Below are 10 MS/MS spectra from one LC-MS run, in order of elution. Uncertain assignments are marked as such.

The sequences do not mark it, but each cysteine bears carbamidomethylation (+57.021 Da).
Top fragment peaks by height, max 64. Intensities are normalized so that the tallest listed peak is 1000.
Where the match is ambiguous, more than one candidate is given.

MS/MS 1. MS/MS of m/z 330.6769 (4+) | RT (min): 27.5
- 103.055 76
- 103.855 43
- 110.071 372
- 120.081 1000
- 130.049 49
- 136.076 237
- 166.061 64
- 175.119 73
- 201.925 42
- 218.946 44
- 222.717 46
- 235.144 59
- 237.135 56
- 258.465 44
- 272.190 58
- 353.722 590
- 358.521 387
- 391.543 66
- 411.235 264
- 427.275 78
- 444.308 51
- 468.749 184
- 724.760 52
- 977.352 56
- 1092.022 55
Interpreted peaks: 175.12: y(1) +R, 444.31: y(3) +IR, 272.19: y(4)++ +V, 353.72: y(5)++ +Y, 411.24: y(6)++ +N(+0.98), 468.75: y(7)++ +D, 358.52: y(8)+++ +H, 391.54: y(9)+++ +V, 427.28: y(3)-NH3, 237.14: internal VH, 110.07: imm H, 120.08: imm F, 136.08: imm Y
Sequence: FVHDN(+0.98)YVIRR, probability 0.99
Calculated mass: 1318.6782 Da

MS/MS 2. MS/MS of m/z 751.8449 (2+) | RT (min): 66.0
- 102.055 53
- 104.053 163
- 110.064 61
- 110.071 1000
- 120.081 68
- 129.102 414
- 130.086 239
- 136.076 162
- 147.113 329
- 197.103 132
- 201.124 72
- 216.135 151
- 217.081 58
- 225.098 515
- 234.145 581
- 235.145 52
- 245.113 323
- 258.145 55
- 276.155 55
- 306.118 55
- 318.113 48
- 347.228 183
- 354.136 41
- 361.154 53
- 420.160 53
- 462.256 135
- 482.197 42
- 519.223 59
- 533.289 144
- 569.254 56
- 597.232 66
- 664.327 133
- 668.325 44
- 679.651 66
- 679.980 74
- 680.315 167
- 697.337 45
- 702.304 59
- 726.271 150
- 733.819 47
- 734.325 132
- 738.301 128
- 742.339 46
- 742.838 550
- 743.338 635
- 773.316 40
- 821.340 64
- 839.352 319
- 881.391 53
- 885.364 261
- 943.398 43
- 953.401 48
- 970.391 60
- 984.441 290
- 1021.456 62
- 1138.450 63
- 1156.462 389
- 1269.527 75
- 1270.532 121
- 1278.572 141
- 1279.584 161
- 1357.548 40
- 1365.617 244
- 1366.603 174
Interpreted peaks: 147.11: y(1) +K, 234.15: y(2) +S, 347.23: y(3) +I, 462.26: y(4) +D, 533.29: y(5) +A, 664.33: y(6) +M, 1278.57: y(11), 1365.62: y(12) +S, 225.10: b(2) +HS, 354.14: b(3) +E, 482.20: b(4) +Q, 597.23: b(5) +D, 726.27: b(6) +E, 839.35: b(7) +L, 970.39: b(8) +M, 1156.46: b(10) +AD, 1269.53: b(11) +I, 129.10: y(1)-H2O, 130.09: y(1)-NH3, 216.14: y(2)-H2O, 821.34: b(7)-H2O, 1138.45: b(10)-H2O, 197.10: a(2), 742.84: parent-H2O++, 743.34: parent-NH3++, 201.12: internal IS, 217.08: internal SE, 318.11: internal MAD, 102.06: imm E, 104.05: imm M, 110.07: imm H, 1279.58: y(11) isotope
Sequence: HSEQDELMADISK, probability 0.80; alternatively HSQ(+0.98)QDELMADISK, probability 0.05

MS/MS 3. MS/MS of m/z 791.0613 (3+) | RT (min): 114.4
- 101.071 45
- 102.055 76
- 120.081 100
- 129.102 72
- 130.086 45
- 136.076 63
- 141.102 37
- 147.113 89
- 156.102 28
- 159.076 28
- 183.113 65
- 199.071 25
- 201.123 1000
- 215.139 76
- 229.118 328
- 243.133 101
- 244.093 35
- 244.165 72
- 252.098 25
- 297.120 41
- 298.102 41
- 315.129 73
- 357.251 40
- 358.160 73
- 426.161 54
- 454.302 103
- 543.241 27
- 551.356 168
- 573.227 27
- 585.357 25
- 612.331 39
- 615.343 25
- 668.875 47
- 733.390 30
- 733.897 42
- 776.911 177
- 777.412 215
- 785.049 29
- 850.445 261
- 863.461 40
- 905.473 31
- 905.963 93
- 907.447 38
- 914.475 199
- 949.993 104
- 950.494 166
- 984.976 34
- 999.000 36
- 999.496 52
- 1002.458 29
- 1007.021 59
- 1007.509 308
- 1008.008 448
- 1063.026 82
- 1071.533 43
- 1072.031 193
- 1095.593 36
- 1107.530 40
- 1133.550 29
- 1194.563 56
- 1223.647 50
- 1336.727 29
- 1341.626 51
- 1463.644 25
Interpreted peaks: 147.11: y(1) +K, 357.25: y(3) +PL, 454.30: y(4) +P, 551.36: y(5) +P, 1095.59: y(9), 1223.65: y(10) +Q, 612.33: y(10)++, 1336.73: y(11) +I, 668.88: y(11)++, 733.39: y(12)++ +E, 776.91: y(13)++ +S, 850.45: y(14)++ +F, 914.48: y(15)++ +Q, 949.99: y(16)++ +A, 1007.51: y(17)++ +N(+0.98), 1072.03: y(18)++ +E, 229.12: b(2) +DL, 358.16: b(3) +E, 129.10: y(1)-H2O, 130.09: y(1)-NH3, 905.47: y(15)-H2O++, 905.96: y(15)-NH3++, 999.00: y(17)-NH3++, 1063.03: y(18)-H2O++, 201.12: a(2), 785.05: parent-H2O+++, 215.14: internal LE-CO, 243.13: internal LE, 315.13: internal N(+0.98)AQ, 101.07: imm Q, 102.06: imm E, 120.08: imm F, 733.90: y(12)++ isotope, 777.41: y(13)++ isotope, 950.49: y(16)++ isotope, 999.50: y(17)-NH3++ isotope, 1008.01: y(17)++ isotope
Sequence: DLEN(+0.98)AQFSEIQMERQPPPLK, probability 0.50; alternatively DLENAQFSEIQMERQPPPLK with an M+1 precursor, probability 0.40; alternatively DLENAQ(+0.98)FSEIQMERQPPPLK, probability 0.10

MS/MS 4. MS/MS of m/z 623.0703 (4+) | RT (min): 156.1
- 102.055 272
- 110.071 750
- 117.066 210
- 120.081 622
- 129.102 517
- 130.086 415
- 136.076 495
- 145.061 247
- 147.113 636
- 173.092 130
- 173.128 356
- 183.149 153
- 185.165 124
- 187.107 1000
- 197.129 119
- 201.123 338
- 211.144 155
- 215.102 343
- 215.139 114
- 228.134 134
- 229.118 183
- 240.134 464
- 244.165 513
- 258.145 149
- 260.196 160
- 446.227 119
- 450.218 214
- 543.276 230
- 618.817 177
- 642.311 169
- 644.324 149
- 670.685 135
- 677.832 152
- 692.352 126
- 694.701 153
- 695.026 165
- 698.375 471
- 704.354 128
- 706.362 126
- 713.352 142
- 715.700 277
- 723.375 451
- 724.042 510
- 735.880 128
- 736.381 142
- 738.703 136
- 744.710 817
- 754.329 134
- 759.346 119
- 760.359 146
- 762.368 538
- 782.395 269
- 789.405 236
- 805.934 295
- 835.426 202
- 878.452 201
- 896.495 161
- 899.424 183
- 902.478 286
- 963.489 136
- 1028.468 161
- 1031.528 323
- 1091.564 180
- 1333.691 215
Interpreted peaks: 147.11: y(1) +K, 762.37: y(6), 899.42: y(7) +H, 450.22: y(7)++, 1028.47: y(8) +E, 677.83: y(11)++ +VNL, 713.35: y(12)++ +A, 715.70: y(18)+++, 744.71: y(19)+++ +S, 782.40: y(20)+++ +L, 145.06: b(2) +GS, 258.15: b(3) +L, 738.70: b(20)+++, 129.10: y(1)-H2O, 130.09: y(1)-NH3, 698.38: y(6)-CH4SO, 835.43: y(7)-CH4SO, 704.35: y(12)-H2O++, 963.49: y(16)-NH3++, 240.13: b(3)-H2O, 117.07: a(2), 618.82: parent-NH3++++, 102.06: imm E, 110.07: imm H, 120.08: imm F
Sequence: GSLSAMRFLTAVNLEHPEM(+15.99)LEK, probability 0.90
Calculated mass: 2488.2454 Da

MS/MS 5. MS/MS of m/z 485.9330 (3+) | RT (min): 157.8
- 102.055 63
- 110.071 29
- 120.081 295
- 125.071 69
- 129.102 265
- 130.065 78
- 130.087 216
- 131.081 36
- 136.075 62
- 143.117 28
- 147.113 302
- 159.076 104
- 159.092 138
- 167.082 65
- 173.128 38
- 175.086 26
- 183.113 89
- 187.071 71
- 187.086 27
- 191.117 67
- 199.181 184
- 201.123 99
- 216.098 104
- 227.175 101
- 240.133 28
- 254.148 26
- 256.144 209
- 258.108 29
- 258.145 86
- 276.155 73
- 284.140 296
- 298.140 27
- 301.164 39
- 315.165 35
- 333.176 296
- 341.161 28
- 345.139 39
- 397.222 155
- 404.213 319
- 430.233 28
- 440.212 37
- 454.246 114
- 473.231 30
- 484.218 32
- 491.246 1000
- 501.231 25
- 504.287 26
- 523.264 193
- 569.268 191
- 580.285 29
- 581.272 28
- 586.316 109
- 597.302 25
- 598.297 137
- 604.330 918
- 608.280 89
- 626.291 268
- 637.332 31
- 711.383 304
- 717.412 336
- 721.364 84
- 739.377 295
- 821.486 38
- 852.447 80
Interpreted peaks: 147.11: y(1) +K, 276.16: y(2) +E, 333.18: y(3) +G, 404.21: y(4) +A, 491.25: y(5) +S, 604.33: y(6) +L, 717.41: y(7) +L, 284.14: b(2) +PW, 397.22: b(3) +L, 454.25: b(4) +G, 569.27: b(5) +D, 626.29: b(6) +G, 739.38: b(7) +L, 129.10: y(1)-H2O, 130.09: y(1)-NH3, 258.15: y(2)-H2O, 315.17: y(3)-H2O, 473.23: y(5)-H2O, 586.32: y(6)-H2O, 608.28: b(6)-H2O, 721.36: b(7)-H2O, 256.14: a(2), 598.30: a(6), 711.38: a(7), 131.08: internal SA-CO, 159.08: internal SA, 173.13: internal LS-CO, 183.11: internal LS-H2O, 187.07: internal GE, 199.18: internal LL-CO, 201.12: internal LS, 216.10: internal SAG, 227.18: internal LL, 258.11: internal AGE, 345.14: internal SAGE, 102.06: imm E, 159.09: imm W
Sequence: PWLGDGLLLSAGEK, probability 0.99
Calculated mass: 1454.7769 Da

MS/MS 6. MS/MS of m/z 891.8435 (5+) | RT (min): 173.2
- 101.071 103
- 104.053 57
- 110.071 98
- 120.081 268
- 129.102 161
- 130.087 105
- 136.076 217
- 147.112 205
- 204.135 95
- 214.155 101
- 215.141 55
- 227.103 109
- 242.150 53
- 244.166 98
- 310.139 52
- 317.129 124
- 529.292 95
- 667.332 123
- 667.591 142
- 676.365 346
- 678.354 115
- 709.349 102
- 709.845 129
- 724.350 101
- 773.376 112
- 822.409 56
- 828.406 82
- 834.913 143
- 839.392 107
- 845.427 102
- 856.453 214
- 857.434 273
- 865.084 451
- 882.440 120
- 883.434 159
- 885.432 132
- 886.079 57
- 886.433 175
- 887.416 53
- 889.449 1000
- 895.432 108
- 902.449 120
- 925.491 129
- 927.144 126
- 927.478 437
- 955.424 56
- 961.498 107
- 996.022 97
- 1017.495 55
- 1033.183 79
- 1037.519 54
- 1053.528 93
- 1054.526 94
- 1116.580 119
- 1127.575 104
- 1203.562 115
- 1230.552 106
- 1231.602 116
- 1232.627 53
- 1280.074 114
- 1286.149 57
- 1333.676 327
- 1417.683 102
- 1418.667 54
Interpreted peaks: 147.11: y(1) +K, 856.45: y(15)++, 996.02: y(18)++ +AAH, 1053.53: y(19)++ +D, 1333.68: y(24)++, 889.45: y(24)+++, 927.14: y(25)+++ +I, 529.29: b(5), 676.37: b(6) +F, 902.45: b(8) +PE, 1116.58: b(10) +TL, 1231.60: b(11) +D, 1417.68: b(13) +EG, 709.35: b(13)++, 895.43: b(16)++ +MQI, 129.10: y(1)-H2O, 130.09: y(1)-NH3, 886.43: y(8)-NH3, 1232.63: y(22)-H2O++, 120.08: b(2)-NH3++, 885.43: b(8)-NH3, 214.16: internal QI-CO, 215.14: internal TL, 227.10: internal PE, 242.15: internal QI, 317.13: internal GMQ, 101.07: imm Q, 104.05: imm M, 110.07: imm H, 709.85: b(13)++ isotope
Sequence: VRAAMFPETLDEGMQIPSTQFDAAHPTNVQRLAEPSQMLK, probability 0.90
Calculated mass: 4454.1821 Da

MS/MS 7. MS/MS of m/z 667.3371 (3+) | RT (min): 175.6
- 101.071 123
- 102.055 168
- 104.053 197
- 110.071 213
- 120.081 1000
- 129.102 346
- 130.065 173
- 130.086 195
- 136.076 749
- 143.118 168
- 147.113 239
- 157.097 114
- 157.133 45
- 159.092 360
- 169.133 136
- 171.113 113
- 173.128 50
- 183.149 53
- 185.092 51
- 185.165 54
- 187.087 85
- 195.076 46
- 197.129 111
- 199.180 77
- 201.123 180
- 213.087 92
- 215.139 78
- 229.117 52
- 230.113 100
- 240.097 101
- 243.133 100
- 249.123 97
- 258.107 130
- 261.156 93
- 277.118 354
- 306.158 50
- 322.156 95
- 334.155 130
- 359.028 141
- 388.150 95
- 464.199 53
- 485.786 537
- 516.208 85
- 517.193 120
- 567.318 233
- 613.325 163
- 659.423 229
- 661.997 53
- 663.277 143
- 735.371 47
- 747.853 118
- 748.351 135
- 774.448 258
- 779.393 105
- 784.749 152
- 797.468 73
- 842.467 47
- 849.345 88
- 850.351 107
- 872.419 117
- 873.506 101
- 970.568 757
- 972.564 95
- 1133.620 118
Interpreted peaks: 147.11: y(1) +K, 659.42: y(6), 774.45: y(7) +D, 873.51: y(8) +V, 970.57: y(9) +P, 485.79: y(9)++, 1133.62: y(10) +Y, 567.32: y(10)++, 258.11: b(2) +QE, 129.10: y(1)-H2O, 130.09: y(1)-NH3, 240.10: b(2)-H2O, 388.15: b(3)-NH3, 516.21: b(4)-H2O, 517.19: b(4)-NH3, 663.28: b(5)-H2O, 849.35: b(6)-H2O, 850.35: b(6)-NH3, 101.07: a(1), 230.11: a(2), 169.13: internal PV-CO, 197.13: internal PV, 201.12: internal DL-CO, 229.12: internal DL, 249.12: internal EF-CO, 277.12: internal EF, 306.16: internal FW-CO, 334.16: internal FW, 102.06: imm E, 120.08: imm F, 136.08: imm Y, 159.09: imm W
Sequence: QEFEFWYPVDLRVSGK, probability 0.90
Calculated mass: 1998.9840 Da

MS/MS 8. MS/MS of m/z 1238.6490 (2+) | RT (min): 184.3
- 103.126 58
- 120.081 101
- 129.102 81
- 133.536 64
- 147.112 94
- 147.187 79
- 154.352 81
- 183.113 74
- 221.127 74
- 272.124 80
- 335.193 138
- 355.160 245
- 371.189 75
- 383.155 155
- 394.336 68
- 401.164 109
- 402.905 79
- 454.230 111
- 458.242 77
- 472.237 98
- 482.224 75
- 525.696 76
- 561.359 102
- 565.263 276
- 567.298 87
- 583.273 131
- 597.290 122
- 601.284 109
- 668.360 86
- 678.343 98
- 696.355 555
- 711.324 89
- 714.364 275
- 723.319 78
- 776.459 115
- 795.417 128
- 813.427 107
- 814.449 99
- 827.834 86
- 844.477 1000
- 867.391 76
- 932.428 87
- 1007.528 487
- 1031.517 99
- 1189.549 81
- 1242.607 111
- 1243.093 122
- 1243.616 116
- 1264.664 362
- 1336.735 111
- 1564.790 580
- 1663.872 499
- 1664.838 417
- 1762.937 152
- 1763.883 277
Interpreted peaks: 147.11: y(1) +K, 335.19: y(3) +ST, 561.36: y(5) +LL, 844.48: y(8) +PAD, 1007.53: y(9) +Y, 1264.66: y(12) +GTV, 668.36: y(13)++ +A, 1564.79: y(15) +N(+0.98)N, 1663.87: y(16) +V, 1762.94: y(17) +V, 401.16: b(4), 601.28: b(6) +VT, 714.36: b(7) +I, 813.43: b(8) +V, 129.10: y(1)-H2O, 383.16: b(4)-H2O, 482.22: b(5)-H2O, 583.27: b(6)-H2O, 696.36: b(7)-H2O, 795.42: b(8)-H2O, 272.12: internal VGD, 371.19: internal VGDV
Sequence: EVGDVTIVVN(+0.98)NAGTVYPADLLSTK, probability 0.60; alternatively EVGDVTIVVNN(+0.98)AGTVYPADLLSTK, probability 0.35
The site of the modification is ambiguous.

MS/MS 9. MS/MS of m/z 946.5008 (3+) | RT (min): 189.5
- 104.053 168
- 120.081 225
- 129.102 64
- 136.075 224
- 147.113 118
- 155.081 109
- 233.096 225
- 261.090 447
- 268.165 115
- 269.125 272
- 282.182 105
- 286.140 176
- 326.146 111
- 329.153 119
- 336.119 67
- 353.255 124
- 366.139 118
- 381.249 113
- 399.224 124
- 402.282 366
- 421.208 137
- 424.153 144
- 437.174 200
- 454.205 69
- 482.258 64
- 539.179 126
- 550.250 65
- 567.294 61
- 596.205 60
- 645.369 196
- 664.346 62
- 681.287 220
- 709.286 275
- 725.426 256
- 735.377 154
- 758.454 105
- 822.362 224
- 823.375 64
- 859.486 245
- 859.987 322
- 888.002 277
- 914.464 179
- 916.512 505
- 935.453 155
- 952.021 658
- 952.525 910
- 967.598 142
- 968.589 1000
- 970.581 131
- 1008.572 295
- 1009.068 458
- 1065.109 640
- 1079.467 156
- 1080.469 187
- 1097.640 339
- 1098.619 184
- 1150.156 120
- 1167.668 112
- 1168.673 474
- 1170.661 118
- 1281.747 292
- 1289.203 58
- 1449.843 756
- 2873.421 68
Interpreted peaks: 147.11: y(1) +K, 402.28: y(3) +VR, 645.37: y(5) +QN(+0.98), 758.45: y(6) +I, 968.59: y(8) +PL, 1097.64: y(9) +E, 1168.67: y(10) +A, 1281.75: y(11) +L, 1449.84: y(13) +PA, 725.43: y(13)++, 859.49: y(16)++ +PGN, 888.00: y(17)++ +G, 916.51: y(18)++ +G, 952.02: y(19)++ +A, 1008.57: y(20)++ +I, 1065.11: y(21)++ +L, 1150.16: y(23)++ +GI, 1289.20: y(25)++ +YD, 261.09: b(2) +ME, 424.15: b(3) +Y, 539.18: b(4) +D, 596.21: b(5) +G, 709.29: b(6) +I, 822.36: b(7) +L, 935.45: b(8) +I, 129.10: y(1)-H2O, 233.10: a(2), 681.29: a(6), 155.08: internal GP, 269.13: internal PGN, 282.18: internal PAL, 286.14: internal DGI, 326.15: internal GPGN, 336.12: internal YDG, 399.22: internal DGIL, 482.26: internal PALAE, 104.05: imm M, 136.08: imm Y, 859.99: y(16)++ isotope, 952.53: y(19)++ isotope, 1009.07: y(20)++ isotope
Sequence: MEYDGILIAGGPGNPALAEPLIQN(+0.98)VRK, probability 0.95
Calculated mass: 2836.4793 Da

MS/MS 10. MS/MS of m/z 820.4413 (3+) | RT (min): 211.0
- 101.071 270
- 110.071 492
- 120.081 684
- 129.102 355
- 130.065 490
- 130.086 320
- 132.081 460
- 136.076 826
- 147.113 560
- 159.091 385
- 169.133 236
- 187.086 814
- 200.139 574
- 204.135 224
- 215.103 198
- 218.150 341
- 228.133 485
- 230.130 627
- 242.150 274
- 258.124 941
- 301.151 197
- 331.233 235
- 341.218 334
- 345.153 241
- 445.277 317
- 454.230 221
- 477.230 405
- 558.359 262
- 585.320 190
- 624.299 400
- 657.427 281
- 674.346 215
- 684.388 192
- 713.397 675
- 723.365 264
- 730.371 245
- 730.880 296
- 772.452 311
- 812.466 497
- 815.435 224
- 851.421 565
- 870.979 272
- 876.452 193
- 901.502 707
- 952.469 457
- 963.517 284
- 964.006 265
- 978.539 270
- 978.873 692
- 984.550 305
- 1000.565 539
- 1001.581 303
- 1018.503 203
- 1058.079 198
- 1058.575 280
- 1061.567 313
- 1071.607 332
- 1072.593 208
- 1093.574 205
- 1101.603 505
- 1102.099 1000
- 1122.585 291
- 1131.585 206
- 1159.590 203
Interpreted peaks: 147.11: y(1) +K, 218.15: y(2) +A, 331.23: y(3) +I, 445.28: y(4) +N, 558.36: y(5) +L, 657.43: y(6) +V, 772.45: y(7) +D, 901.50: y(8) +E, 1000.57: y(9) +V, 1071.61: y(10) +A, 870.98: y(16)++, 984.55: y(18)++ +NI, 1058.08: y(19)++ +F, 1101.60: y(20)++ +S, 258.12: b(2) +AW, 345.15: b(3) +S, 1159.59: b(10), 730.37: b(13)++ +TQA, 129.10: y(1)-H2O, 130.09: y(1)-NH3, 200.14: y(2)-H2O, 230.13: a(2), 301.15: internal ATQ, 341.22: internal LNI, 101.07: imm Q, 120.08: imm F, 159.09: imm W, 730.88: b(13)++ isotope, 1058.58: y(19)++ isotope, 1102.10: y(20)++ isotope
Sequence: AWSFNINRVATQAVEDVLNIAK, probability 0.99
Calculated mass: 2458.2969 Da

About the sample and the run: Biological source: Homo sapiens. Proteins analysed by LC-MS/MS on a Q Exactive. Sample details: method: Q Exactive, LC-MS/MS. enzyme=trypsin. MS2 fragmentation method: HCD.